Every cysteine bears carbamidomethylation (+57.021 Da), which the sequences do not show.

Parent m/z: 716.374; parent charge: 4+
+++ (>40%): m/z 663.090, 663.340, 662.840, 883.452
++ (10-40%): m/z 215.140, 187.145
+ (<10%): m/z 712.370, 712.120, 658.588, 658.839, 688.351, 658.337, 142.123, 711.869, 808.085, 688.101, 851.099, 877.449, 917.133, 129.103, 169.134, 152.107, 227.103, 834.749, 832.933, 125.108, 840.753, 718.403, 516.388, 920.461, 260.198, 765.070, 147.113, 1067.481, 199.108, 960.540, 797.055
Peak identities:
y22++++ M+1: 663.090
y22++++ M+2: 663.340
y22++++: 662.840
y22+++: 883.452
b2: 215.140
a2: 187.145
p-NH3++++ M+1: 712.370
p-NH3++++: 712.120
y23++++ M+1: 688.351
p-H2O++++: 711.869
y20+++: 808.085
y23++++: 688.101
y21+++: 851.099
y23+++: 917.133
y1-H2O: 129.103
y14++: 832.933
y12++: 718.403
y4: 516.388
y2: 260.198
y19+++: 765.070
y1: 147.113
y8: 960.540
Best hit: LTPEEIERMVNDAEKFAEEDKKLK
Est. probability: 90%
Modifications: none
Theoretical neutral mass: 2861.4481 Da

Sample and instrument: Origin (species): Homo sapiens. Experimental condition: clinical group: histologically normal; time: fetal; material: ovary; extract: basic reversed-phase peptide fractionation; method: basic reversed-phase fractionation, LTQ Orbitrap Velos; fraction: 25. The enzyme used for digestion was trypsin. Fragmentation by HCD.